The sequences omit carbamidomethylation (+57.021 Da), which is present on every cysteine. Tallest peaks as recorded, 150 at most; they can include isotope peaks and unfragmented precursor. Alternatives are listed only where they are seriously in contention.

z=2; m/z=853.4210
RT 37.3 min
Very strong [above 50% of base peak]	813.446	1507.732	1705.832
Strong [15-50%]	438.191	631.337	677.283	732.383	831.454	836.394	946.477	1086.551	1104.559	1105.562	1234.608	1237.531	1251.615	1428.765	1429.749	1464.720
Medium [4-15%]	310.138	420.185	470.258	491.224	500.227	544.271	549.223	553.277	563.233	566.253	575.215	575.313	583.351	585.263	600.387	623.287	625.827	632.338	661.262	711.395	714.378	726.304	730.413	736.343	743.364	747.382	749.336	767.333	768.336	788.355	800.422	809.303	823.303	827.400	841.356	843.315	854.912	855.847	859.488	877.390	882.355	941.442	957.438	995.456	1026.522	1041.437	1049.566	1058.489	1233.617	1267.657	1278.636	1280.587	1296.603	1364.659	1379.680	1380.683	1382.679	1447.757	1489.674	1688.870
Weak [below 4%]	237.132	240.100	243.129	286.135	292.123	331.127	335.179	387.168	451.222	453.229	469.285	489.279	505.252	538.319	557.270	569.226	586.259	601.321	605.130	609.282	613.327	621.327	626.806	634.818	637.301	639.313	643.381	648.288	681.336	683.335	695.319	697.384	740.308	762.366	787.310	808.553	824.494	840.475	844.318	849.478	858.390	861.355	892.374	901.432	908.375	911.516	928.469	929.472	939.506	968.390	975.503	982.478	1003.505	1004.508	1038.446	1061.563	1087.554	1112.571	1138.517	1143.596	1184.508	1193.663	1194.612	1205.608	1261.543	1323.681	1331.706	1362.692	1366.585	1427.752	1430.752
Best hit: LELLNQLDGFASDDR
Confidence: 40%
Other contenders: anything else [60%]
Neutral mass: 1704.827 Da
Assignments:
243.13: b2
387.17: y3-H2O
563.23: y5
583.35: b5
711.40: b6
749.34: y7-H2O
767.33: y7
768.34: y7 M+1
788.36: y14-NH3²⁺
824.49: b7
882.36: y8
911.52: a8
939.51: b8
995.46: y9
1143.60: b10
1237.53: y11
1705.83: prec

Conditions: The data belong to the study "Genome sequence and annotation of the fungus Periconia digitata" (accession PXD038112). Organism of origin: Periconia digitata. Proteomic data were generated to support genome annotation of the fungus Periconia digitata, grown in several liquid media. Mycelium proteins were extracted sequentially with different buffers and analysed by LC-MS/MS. The peptides come from proteins digested with trypsin. Measurements were performed with timsTOF Pro as the instrument.